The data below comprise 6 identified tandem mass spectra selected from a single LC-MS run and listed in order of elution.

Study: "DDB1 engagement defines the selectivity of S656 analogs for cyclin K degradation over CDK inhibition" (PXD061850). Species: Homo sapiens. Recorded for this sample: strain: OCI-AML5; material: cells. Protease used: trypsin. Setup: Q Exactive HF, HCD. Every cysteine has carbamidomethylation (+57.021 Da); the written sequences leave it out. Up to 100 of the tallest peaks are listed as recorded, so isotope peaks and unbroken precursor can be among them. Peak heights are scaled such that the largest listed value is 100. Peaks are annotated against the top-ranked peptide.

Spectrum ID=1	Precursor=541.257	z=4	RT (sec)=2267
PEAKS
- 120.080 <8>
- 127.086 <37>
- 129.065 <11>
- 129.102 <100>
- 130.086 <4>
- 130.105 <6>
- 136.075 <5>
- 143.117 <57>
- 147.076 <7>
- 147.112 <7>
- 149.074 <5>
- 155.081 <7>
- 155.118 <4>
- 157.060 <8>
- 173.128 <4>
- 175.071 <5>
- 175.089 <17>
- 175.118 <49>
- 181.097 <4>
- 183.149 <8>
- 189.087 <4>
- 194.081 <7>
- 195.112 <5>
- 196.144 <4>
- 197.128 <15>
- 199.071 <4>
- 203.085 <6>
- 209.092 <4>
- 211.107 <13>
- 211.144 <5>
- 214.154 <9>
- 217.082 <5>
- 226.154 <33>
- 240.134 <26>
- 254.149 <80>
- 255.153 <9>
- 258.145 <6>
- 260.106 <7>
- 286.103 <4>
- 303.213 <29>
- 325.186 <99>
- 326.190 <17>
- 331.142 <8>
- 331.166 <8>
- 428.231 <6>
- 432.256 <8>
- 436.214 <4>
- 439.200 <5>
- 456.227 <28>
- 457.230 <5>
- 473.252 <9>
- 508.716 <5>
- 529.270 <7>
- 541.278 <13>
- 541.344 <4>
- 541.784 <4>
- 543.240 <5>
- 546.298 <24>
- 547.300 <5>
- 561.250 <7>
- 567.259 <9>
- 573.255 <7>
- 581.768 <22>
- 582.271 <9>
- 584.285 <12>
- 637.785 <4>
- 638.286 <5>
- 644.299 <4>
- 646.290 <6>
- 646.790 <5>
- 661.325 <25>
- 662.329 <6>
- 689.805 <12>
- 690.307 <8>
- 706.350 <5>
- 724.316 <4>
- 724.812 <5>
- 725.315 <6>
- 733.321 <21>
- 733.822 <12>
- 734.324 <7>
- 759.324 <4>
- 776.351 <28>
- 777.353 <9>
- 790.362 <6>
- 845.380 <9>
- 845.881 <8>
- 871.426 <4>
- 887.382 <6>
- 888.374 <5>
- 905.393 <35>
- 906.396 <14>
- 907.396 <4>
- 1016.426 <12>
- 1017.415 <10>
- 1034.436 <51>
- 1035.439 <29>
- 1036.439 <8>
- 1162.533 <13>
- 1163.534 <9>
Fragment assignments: 175.118 [y1 +R], 303.213 [y2 +K], 432.256 [y3 +E], 546.298 [y4 +N], 661.325 [y5 +D], 331.166 [y5^2], 776.351 [y6 +D], 905.393 [y7 +E], 1034.436 [y8 +E], 1162.533 [y9 +K], 581.768 [y9^2], 646.290 [y10^2 +E], 689.805 [y11^2 +S], 733.321 [y12^2 +S], 254.149 [b2 +[Delta:H(2)C(2)]-VQ], 325.186 [b3 +A], 456.227 [b4 +M], 584.285 [b5 +Q], 871.426 [b8 +ISS], 529.270 [y4-NH3], 644.299 [y5-NH3], 759.324 [y6-NH3], 887.382 [y7-H2O], 888.374 [y7-NH3], 1016.426 [y8-H2O], 1017.415 [y8-NH3], 508.716 [y8-H2O^2], 573.255 [y9-NH3^2], 724.316 [y12-H2O^2], 724.812 [y12-NH3^2], 845.380 [y14-NH3^2], 439.200 [b4-NH3], 567.259 [b5-NH3], 226.154 [a2], 428.231 [a4], 147.076 [internal-SS-CO], 157.060 [internal-SS-H2O], 175.071 [internal-SS], 175.089 [internal-AM-CO], 189.087 [internal-SE-CO], 199.071 [internal-SE-H2O], 203.085 [internal-AM], 217.082 [internal-SE], 240.134 [internal-EK-H2O], 258.145 [internal-EK], 260.106 [internal-MQ], 331.142 [internal-QAM], 255.153 [b2+i], 326.190 [b3+i], 457.230 [b4+i], 547.300 [y4+i], 582.271 [y9^2+i], 646.790 [y10^2+i], 662.329 [y5+i], 690.307 [y11^2+i], 725.315 [y12-NH3^2+i], 733.822 [y12^2+i], 734.324 [y12^2+2i], 777.353 [y6+i], 845.881 [y14-NH3^2+i], 906.396 [y7+i], 907.396 [y7+2i], 1035.439 [y8+i], 1036.439 [y8+2i], 1163.534 [y9+i]
Candidate peptides: {"[Delta:H(2)C(2)]-VQAMQISSEKEEDDNEKR": "85%", "another sequence or form": "15%"}

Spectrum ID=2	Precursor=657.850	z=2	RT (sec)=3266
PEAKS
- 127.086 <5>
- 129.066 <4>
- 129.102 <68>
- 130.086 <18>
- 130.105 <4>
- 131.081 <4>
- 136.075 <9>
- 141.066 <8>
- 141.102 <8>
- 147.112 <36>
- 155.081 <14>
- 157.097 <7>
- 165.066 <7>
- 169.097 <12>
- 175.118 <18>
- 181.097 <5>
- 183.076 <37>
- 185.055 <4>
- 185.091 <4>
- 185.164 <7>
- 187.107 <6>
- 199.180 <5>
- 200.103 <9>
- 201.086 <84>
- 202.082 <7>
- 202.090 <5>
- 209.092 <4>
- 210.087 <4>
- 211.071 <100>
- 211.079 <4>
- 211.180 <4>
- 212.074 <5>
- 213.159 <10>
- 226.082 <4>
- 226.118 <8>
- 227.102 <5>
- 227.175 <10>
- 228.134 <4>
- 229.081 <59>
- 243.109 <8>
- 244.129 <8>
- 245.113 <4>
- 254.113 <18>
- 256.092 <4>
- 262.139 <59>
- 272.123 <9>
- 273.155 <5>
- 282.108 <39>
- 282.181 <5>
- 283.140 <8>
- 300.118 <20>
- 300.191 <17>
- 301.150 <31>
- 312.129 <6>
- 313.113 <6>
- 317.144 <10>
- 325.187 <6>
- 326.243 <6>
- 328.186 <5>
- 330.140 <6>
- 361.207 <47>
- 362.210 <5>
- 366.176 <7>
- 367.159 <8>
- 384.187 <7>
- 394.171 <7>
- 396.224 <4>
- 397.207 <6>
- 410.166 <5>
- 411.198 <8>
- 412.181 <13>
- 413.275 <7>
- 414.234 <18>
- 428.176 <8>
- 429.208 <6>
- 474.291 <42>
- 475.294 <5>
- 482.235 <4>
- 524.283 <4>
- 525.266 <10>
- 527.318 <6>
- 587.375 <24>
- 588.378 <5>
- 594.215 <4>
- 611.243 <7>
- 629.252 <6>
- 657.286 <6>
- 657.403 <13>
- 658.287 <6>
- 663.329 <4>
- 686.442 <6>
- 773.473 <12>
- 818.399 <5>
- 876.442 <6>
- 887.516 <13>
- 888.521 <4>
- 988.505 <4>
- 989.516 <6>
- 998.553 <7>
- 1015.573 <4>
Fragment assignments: 147.112 [y1 +K], 262.139 [y2 +D], 361.207 [y3 +V], 474.291 [y4 +I], 587.375 [y5 +I], 686.442 [y6 +V], 773.473 [y7 +S], 887.516 [y8 +N], 1015.573 [y9 +Q], 229.081 [b2 +[Delta:H(2)C(2)]-DS], 300.118 [b3 +A], 428.176 [b4 +Q], 629.252 [b6 +NS], 129.102 [y1-H2O], 130.086 [y1-NH3], 244.129 [y2-H2O], 245.113 [y2-NH3], 998.553 [y9-NH3], 211.071 [b2-H2O], 282.108 [b3-H2O], 410.166 [b4-H2O], 611.243 [b6-H2O], 201.086 [a2], 272.123 [a3], 169.097 [internal-SV-H2O], 185.164 [internal-VI-CO], 187.107 [internal-SV], 199.180 [internal-II-CO], 200.103 [internal-AQ], 202.082 [internal-NS], 213.159 [internal-VI], 227.175 [internal-II], 243.109 [internal-QN], 282.181 [internal-SVI-H2O], 283.140 [internal-NSV-H2O], 300.191 [internal-SVI], 301.150 [internal-NSV], 312.129 [internal-QNS-H2O], 326.243 [internal-VII], 328.186 [internal-IVD], 330.140 [internal-QNS], 413.275 [internal-SVII], 414.234 [internal-NSVI], 429.208 [internal-QNSV], 130.105 [y1-H2O+i], 202.090 [a2+i], 212.074 [b2-H2O+i], 362.210 [y3+i], 475.294 [y4+i], 588.378 [y5+i], 888.521 [y8+i]
Candidate peptides: {"[Delta:H(2)C(2)]-DSAQNSVIIVDK": "90%"}

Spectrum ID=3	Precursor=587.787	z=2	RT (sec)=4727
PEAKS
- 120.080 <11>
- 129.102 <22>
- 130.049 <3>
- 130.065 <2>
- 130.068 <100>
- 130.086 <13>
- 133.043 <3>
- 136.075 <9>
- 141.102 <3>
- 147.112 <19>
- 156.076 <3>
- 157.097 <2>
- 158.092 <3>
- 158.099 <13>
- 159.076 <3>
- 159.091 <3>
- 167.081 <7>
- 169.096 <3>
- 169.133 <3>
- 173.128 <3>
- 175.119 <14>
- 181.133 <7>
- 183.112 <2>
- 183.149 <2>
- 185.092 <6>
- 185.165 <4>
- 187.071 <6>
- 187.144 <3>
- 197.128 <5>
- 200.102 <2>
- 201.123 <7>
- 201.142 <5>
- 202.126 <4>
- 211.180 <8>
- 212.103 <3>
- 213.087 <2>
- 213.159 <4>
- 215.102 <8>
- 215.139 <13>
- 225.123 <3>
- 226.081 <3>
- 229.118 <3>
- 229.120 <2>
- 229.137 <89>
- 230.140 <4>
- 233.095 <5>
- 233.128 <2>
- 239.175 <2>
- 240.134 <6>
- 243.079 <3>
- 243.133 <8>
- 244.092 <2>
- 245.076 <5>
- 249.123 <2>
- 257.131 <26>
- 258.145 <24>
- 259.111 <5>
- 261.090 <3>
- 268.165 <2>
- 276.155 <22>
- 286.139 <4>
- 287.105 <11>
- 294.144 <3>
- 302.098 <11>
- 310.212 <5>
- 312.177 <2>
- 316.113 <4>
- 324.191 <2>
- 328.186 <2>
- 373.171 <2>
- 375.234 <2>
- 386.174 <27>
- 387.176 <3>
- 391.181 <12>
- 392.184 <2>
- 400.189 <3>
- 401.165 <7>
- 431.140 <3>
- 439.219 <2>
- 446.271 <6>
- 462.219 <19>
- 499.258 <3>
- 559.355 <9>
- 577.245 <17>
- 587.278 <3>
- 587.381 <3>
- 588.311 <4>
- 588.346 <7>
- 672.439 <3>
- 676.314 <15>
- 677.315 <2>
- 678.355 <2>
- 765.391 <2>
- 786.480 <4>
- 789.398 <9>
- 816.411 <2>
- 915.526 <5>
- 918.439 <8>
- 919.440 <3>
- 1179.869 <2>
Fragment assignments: 147.112 [y1 +K], 276.155 [y2 +E], 391.181 [y3 +D], 462.219 [y4 +A], 577.245 [y5 +D], 676.314 [y6 +V], 789.398 [y7 +I], 918.439 [y8 +E], 257.131 [b2 +[Delta:H(2)C(2)]-VM], 386.174 [b3 +E], 499.258 [b4 +I], 129.102 [y1-H2O], 130.086 [y1-NH3], 258.145 [y2-H2O], 373.171 [y3-H2O], 229.137 [a2], 286.139 [internal-VDA], 302.098 [internal-DAD], 316.113 [internal-ADE], 328.186 [internal-IVD], 401.165 [internal-VDAD], 431.140 [internal-DADE], 230.140 [a2+i], 387.176 [b3+i], 392.184 [y3+i], 677.315 [y6+i], 919.440 [y8+i]
Candidate peptides: {"[Delta:H(2)C(2)]-VMEIVDADEK": "85%", "another sequence or form": "15%"}

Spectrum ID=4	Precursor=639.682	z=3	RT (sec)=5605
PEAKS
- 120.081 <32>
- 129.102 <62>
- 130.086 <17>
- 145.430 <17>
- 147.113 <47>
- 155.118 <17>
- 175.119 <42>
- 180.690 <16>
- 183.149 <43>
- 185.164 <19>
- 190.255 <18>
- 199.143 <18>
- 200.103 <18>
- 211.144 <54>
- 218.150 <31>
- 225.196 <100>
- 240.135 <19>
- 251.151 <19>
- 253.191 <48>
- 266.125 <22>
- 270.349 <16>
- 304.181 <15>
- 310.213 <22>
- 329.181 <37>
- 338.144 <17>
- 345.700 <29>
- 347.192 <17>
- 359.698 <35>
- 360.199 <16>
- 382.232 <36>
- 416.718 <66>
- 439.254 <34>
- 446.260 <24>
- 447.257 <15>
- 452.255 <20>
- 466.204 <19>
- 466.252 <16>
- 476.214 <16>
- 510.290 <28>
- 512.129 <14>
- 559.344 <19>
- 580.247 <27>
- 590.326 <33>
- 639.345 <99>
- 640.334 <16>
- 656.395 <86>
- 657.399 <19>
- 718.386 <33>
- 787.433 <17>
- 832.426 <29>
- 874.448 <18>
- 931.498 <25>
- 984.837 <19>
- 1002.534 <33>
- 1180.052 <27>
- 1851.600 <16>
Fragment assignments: 147.113 [y1 +K], 218.150 [y2 +A], 347.192 [y3 +E], 446.260 [y4 +V], 559.344 [y5 +L], 656.395 [y6 +P], 787.433 [y7 +M], 253.191 [b2 +[Delta:H(2)C(2)]-IL], 382.232 [b3 +E], 590.326 [b5 +AH], 718.386 [b6 +Q], 359.698 [b6^2], 832.426 [b7 +N], 416.718 [b7^2], 931.498 [b8 +V], 466.252 [b8^2], 1002.534 [b9 +A], 129.102 [y1-H2O], 130.086 [y1-NH3], 329.181 [y3-H2O], 225.196 [a2], 183.149 [internal-PL-CO], 200.103 [internal-AQ], 211.144 [internal-PL], 266.125 [internal-HQ], 310.213 [internal-PLV], 338.144 [internal-EAH], 439.254 [internal-PLVE], 466.204 [internal-EAHQ], 510.290 [internal-PLVEA], 360.199 [b6^2+i], 657.399 [y6+i]
Candidate peptides: {"[Delta:H(2)C(2)]-ILEAHQNVAQMPLVEAK": "90%"}

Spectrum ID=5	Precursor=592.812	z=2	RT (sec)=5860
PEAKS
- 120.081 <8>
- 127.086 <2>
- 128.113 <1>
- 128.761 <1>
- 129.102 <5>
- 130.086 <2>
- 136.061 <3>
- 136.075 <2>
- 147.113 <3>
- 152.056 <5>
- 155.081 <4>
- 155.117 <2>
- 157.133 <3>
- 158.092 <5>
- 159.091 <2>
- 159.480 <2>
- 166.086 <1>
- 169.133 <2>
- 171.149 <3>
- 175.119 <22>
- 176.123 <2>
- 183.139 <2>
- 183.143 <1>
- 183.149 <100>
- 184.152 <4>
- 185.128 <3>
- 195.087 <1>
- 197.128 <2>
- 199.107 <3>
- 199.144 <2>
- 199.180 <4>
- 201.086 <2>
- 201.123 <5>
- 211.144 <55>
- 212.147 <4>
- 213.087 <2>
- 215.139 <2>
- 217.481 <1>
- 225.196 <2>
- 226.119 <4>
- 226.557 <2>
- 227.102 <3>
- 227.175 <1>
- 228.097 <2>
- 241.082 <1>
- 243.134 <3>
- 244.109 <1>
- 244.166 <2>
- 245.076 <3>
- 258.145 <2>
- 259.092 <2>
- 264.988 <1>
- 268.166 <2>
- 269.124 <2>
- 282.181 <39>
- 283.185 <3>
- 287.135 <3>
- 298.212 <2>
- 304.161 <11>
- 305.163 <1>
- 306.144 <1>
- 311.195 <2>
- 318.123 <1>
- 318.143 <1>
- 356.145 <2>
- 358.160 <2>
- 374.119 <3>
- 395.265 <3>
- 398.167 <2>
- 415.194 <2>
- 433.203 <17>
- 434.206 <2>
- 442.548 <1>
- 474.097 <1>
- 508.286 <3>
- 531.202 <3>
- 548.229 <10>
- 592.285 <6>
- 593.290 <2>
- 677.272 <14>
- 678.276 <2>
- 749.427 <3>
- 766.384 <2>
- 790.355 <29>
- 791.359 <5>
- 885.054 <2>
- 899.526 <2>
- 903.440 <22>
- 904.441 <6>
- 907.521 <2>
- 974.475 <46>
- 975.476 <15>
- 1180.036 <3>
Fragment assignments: 175.119 [y1 +R], 304.161 [y2 +E], 433.203 [y3 +E], 548.229 [y4 +D], 677.272 [y5 +E], 790.355 [y6 +L], 903.440 [y7 +L], 974.475 [y8 +A], 211.144 [b2 +[Delta:H(2)C(2)]-AL], 282.181 [b3 +A], 395.265 [b4 +L], 158.092 [y1-NH3], 287.135 [y2-NH3], 415.194 [y3-H2O], 531.202 [y4-NH3], 183.149 [a2], 157.133 [internal-LA-CO], 185.128 [internal-LA], 199.180 [internal-LL-CO], 215.139 [internal-LE-CO], 227.175 [internal-LL], 241.082 [internal-EE-H2O], 243.134 [internal-LE], 245.076 [internal-ED], 259.092 [internal-EE], 298.212 [internal-LAL], 358.160 [internal-LED], 374.119 [internal-EDE], 176.123 [y1+i], 184.152 [a2+i], 212.147 [b2+i], 283.185 [b3+i], 305.163 [y2+i], 434.206 [y3+i], 678.276 [y5+i], 791.359 [y6+i], 904.441 [y7+i], 975.476 [y8+i]
Candidate peptides: {"[Delta:H(2)C(2)]-ALALLEDEER": "85%", "another sequence or form": "15%"}

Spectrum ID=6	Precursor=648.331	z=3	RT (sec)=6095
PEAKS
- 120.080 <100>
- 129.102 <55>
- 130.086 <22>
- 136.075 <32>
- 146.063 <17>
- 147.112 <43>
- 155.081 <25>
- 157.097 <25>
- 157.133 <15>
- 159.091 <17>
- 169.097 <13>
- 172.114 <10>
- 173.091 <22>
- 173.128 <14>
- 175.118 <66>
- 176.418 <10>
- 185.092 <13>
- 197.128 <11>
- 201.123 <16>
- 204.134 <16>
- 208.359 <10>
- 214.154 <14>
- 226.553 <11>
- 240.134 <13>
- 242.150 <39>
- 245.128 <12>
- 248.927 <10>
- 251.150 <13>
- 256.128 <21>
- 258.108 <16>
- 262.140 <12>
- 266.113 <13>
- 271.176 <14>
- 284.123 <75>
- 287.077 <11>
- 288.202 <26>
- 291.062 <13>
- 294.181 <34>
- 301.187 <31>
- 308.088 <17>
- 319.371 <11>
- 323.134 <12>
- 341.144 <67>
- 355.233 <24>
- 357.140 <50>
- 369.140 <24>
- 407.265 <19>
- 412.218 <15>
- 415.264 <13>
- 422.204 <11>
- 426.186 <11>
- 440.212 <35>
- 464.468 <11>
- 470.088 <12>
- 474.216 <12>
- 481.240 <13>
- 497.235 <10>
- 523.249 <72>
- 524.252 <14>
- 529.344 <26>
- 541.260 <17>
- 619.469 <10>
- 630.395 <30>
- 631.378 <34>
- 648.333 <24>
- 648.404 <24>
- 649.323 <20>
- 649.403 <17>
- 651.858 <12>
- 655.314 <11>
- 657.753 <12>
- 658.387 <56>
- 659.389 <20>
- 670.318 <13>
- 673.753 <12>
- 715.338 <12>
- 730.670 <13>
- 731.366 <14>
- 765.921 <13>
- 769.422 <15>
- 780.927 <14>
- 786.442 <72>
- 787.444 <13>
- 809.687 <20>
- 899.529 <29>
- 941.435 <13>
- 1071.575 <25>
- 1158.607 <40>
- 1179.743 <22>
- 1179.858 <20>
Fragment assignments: 175.118 [y1 +R], 288.202 [y2 +I], 529.344 [y4 +QL], 658.387 [y5 +E], 786.442 [y6 +Q], 899.529 [y7 +I], 1071.575 [y9 +GD], 1158.607 [y10 +S], 284.123 [b2 +[Delta:H(2)C(2)]-EQ], 341.144 [b3 +G], 440.212 [b4 +V], 541.260 [b5 +T], 271.176 [y2-NH3], 769.422 [y6-NH3], 266.113 [b2-H2O], 323.134 [b3-H2O], 422.204 [b4-H2O], 523.249 [b5-H2O], 670.318 [b6-H2O], 256.128 [a2], 412.218 [a4], 648.333 [precursor^3], 129.102 [internal-GV-CO], 157.097 [internal-GV], 173.128 [internal-VT-CO], 185.092 [internal-PS], 201.123 [internal-VT], 214.154 [internal-IQ-CO], 242.150 [internal-IQ], 245.128 [internal-FP], 258.108 [internal-QE], 355.233 [internal-QLI], 357.140 [internal-PSGD], 120.080 [F immonium], 524.252 [b5-H2O+i], 659.389 [y5+i], 787.444 [y6+i]
Candidate peptides: {"[Delta:H(2)C(2)]-EQGVTFPSGDIQEQLIR": "90%"}